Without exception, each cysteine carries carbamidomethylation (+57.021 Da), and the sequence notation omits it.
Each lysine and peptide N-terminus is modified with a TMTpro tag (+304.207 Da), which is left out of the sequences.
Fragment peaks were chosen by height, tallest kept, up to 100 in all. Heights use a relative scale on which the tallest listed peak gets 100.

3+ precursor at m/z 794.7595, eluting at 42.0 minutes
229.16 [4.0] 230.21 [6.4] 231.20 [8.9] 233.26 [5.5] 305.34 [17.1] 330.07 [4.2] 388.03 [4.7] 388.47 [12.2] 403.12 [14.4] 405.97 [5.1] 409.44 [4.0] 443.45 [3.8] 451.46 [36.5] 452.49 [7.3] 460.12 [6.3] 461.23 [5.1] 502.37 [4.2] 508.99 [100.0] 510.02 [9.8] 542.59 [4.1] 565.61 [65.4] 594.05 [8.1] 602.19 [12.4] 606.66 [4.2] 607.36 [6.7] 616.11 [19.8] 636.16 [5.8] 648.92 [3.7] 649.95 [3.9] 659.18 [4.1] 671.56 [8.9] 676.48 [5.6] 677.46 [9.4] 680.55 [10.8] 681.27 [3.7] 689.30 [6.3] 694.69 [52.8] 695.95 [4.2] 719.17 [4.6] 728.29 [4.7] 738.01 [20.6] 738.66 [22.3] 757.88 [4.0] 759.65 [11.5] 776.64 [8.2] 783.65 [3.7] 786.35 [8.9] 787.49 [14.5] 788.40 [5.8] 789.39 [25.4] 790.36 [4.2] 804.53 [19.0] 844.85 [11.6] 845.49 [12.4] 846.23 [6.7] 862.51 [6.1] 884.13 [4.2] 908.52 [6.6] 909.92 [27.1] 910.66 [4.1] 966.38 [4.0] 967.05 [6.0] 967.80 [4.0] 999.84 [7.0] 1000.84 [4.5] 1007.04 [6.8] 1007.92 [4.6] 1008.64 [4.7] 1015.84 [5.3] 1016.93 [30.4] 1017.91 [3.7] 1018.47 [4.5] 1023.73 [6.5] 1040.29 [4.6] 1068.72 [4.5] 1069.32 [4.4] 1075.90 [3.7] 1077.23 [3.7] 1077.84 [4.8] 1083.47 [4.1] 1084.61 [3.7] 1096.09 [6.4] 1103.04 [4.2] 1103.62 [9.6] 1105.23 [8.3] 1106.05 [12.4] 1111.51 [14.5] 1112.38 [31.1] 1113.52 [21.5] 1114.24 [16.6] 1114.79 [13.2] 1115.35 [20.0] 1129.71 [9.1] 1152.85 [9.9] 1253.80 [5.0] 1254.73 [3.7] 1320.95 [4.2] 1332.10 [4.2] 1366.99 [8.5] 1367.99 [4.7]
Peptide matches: {"RTLEPDLTEDDVENK": "almost certain"}
Formula: C89[13C]14H170N22[15N]4O37 | Mass error: -0.2 ppm | Share of listed intensity explained: 44% | Species: Mus musculus | Neutral mass: 2381.257 Da | Stretches of unproven order: R1-E4, P5-D6, D11-V12
Annotation: 451.46 -> y1, 565.61 -> y2, 694.69 -> y3, 1023.73 -> y6, 1152.85 -> y7, 1253.80 -> y8, 1366.99 -> y9, 804.53 -> b4, 403.12 -> b4(2+), 1016.93 -> b6, 508.99 -> b6(2+), 1129.71 -> b7, 616.11 -> b8(2+), 680.55 -> b9(2+), 738.01 -> b10(2+), 909.92 -> b13(2+), 671.56 -> b9-18(2+), 776.64 -> y4-17 or a4, 452.49 -> y1 M+1, 1017.91 -> b6 M+1, 1254.73 -> y8 M+1, 1367.99 -> y9 M+1

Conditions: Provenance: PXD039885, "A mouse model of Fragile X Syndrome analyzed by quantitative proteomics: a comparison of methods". Sample from Mus musculus. Cryopulverized cerebellum lysed by sonication, DTT/CAA, SP3 cleanup and on-bead Trypsin/LysC digestion; TMTpro labeling and high pH reverse phase fractionation; EASY-nLC 1200, 50 cm EASY-Spray column, Orbitrap Eclipse with MS2, SPS-MS3 or RTS-MS3 acquisition. Sample conditions: material: cerebellum; tmt mix: wild type and Fmr1 knockout. Protein cleavage by trypsin. For these measurements the instrument was Orbitrap Eclipse and fragmentation was done by HCD. Fragment m/z values are accurate only to about 0.5.